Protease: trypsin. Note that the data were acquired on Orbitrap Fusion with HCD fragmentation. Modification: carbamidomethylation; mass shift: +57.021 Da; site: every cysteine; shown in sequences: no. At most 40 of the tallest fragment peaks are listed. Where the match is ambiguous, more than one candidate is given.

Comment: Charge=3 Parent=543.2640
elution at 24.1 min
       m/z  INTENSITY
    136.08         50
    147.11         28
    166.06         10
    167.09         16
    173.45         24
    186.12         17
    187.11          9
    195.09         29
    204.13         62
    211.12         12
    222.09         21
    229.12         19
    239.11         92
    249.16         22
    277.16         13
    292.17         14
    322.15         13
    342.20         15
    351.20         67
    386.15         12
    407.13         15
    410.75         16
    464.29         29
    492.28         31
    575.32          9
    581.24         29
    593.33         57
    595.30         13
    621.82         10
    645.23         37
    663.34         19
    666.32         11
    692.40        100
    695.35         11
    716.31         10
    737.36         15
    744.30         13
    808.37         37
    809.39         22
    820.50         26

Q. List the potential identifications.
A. THM(ox)GSDYKVEIFGK, probability 99%

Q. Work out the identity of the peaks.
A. 136.08 imm(Y) | 147.11 y1 | 186.12 y2-H2O | 187.11 y2-NH3 | 204.13 y2 | 211.12 a2 | 222.09 b4++ | 229.12 int. VE | 239.11 b2 | 292.17 int. YK | 322.15 b3-CH4SO | 342.20 int. VEI | 351.20 y3 | 386.15 b3 | 407.13 int. M(ox)GSD | 410.75 y7++ | 464.29 y4 | 492.28 y8++ | 575.32 y5-H2O | 581.24 b6-CH4SO | 593.33 y5 | 621.82 y11++ | 645.23 b6 | 692.40 y6 | 744.30 b7-CH4SO | 820.50 y7